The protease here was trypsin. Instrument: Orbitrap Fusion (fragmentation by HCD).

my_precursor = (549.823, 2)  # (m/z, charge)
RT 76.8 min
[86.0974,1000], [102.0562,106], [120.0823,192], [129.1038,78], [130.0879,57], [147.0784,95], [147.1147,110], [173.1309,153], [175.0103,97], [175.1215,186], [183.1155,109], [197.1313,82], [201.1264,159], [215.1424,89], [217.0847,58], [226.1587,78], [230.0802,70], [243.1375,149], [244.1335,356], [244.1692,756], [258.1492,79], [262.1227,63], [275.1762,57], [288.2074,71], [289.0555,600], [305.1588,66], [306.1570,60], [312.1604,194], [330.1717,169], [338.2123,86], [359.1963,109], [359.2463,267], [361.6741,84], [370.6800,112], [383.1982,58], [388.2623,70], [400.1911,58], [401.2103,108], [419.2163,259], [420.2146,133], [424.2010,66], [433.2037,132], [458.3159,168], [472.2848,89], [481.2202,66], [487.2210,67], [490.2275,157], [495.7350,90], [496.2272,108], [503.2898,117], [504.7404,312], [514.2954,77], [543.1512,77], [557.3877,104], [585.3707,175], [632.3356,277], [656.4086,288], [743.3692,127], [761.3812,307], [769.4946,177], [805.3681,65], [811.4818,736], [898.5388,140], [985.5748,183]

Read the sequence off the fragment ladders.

Charge 2+ and m/z 549.823 put the neutral mass of the precursor at 1097.631 Da.

y ions read from the C-terminal end; the starting point is water plus a proton (19.018):
y1 147.1147: +128.0969 = K
y2 244.1692: +97.0545 = P
y3 359.1963: +115.0271 = D
y4 472.2848: +113.0885 = L/I
y5 585.3707: +113.0859 = L/I
y6 656.4086: +71.0379 = A
y7 769.4946: +113.0860 = L/I
y8 898.5388: +129.0442 = E
y9 985.5748: +87.0360 = S
Interval from the last y ion to the full peptide (MH+): 113.06 = L/I

b series | from N-terminus | start H+ (1.007):
b2 201.1264: +200.1191 = tentatively L/I + S, or T + V, order unknown
b3 330.1717: +129.0453 = E
b5 514.2954: +184.1237 = tentatively A + L/I, order unknown

Peptide match LSELALIDPK; calc. mass 1097.633 Da. The ladders do not distinguish L from I.

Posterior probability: 0.99
Annotated peaks:
86.0974,imm(L/I)
102.0562,imm(E)
129.1038,y1-H2O
130.0879,y1-NH3
147.1147,y1
173.1309,a2
183.1155,b2-H2O
201.1264,b2
226.1587,y2-H2O
244.1692,y2
312.1604,b3-H2O
330.1717,b3
359.1963,y3
401.2103,internal SELA
472.2848,y4
514.2954,b5
585.3707,y5
656.4086,y6
769.4946,y7
898.5388,y8
985.5748,y9